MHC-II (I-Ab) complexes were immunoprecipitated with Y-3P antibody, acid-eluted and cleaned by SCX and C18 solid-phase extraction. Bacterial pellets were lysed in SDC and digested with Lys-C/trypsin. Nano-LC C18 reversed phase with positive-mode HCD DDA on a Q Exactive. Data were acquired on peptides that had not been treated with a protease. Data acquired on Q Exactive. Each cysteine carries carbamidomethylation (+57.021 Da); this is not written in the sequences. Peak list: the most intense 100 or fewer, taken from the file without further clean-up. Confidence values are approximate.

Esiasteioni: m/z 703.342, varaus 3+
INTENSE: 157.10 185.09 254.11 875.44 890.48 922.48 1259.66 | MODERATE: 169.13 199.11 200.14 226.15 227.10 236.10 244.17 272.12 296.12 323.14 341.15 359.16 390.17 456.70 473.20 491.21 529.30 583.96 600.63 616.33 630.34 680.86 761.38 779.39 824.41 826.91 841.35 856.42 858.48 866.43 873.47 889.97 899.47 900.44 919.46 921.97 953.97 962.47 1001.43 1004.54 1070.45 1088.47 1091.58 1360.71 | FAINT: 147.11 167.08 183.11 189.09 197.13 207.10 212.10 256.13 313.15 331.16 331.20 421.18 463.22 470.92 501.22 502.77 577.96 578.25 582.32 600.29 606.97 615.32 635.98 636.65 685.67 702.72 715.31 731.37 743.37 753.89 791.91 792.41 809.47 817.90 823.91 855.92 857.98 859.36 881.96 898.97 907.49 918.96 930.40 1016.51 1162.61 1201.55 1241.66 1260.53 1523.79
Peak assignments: 147.11: y1+ | 157.10: a2+ | 167.08: b2-H2O+ | 185.09: b2+ | 189.09: int. TS | 199.11: int. TP | 226.15: y2-H2O+ | 227.10: int. PE | 244.17: y2+ | 254.11: b3-H2O+ | 256.13: int. PAS | 272.12: b3+ | 331.16: a4+ | 331.20: y3+ | 341.15: b4-H2O+ | 359.16: b4+ | 390.17: int. PEY | 491.21: int. PEYT | 502.77: y9++ | 529.30: y5+ | 616.33: y6+ | 630.34: y12++ | 680.86: y13++ | 761.38: y7-H2O+ | 779.39: y7+ | 817.90: y15-H2O++ | 826.91: y15++ | 866.43: y16-H2O++ | 875.44: y16++ | 907.49: y8+ | 918.96: y17++ | 962.47: y18++ | 1004.54: y9+ | 1091.58: y10+ | 1162.61: y11+ | 1241.66: y12-H2O+ | 1259.66: y12+ | 1360.71: y13+ | 1523.79: y14+
ID: SPSSPEYTPASPKYSPTSPK - 99%
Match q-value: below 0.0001; Protein match: DNA-directed RNA polymerase II subunit RPB1 (Polr2a, P08775)